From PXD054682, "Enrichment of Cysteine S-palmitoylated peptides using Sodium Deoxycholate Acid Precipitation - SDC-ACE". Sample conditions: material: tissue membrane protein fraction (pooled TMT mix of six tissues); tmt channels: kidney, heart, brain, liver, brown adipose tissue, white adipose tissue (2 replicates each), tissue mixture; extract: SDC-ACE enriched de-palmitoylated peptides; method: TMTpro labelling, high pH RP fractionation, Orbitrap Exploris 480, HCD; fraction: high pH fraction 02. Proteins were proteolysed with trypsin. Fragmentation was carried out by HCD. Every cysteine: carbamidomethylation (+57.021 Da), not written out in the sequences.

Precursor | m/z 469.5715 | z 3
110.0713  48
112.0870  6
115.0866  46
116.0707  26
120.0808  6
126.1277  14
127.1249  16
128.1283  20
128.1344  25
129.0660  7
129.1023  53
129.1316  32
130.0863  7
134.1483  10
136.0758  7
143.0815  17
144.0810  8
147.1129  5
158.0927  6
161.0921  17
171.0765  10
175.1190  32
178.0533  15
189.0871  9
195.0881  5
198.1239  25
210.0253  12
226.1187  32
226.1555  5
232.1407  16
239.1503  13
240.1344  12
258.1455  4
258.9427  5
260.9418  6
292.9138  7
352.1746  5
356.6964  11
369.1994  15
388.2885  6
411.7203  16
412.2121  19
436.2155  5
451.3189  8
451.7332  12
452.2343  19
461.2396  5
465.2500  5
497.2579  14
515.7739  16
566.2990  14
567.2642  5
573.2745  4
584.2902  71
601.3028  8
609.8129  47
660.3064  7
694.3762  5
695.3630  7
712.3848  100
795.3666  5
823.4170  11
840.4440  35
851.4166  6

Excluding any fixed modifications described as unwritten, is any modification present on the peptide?
No, there is none to report.

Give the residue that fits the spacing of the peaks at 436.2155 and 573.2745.
The spacing comes out at 137.0590. That corresponds to histidine (H), residue mass 137.0589.

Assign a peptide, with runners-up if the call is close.
- STSTTIRSHSSSR 0.99

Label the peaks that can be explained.
110.0713 imm. H, 112.0870 imm. R-NH3, 158.0927 y1-NH3, 161.0921 a2, 171.0765 b2-H2O, 175.1190 y1, 189.0871 b2, 436.2155 y4, 465.2500 y8^2, 515.7739 y9^2, 566.2990 y10^2, 573.2745 y5, 601.3028 y11-NH3^2, 609.8129 y11^2, 660.3064 y6

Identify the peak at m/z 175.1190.
m/z 175.1190 represents y1, namely the last residue (R), charge 1+.

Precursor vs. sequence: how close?
theoretical_mz=469.5709; error=+1.2 ppm.

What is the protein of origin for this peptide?
Keratin, type II cytoskeletal 6A (KRT6A, P02538, Homo sapiens), residues 3 to 15; number of other genes with the same peptide: 1.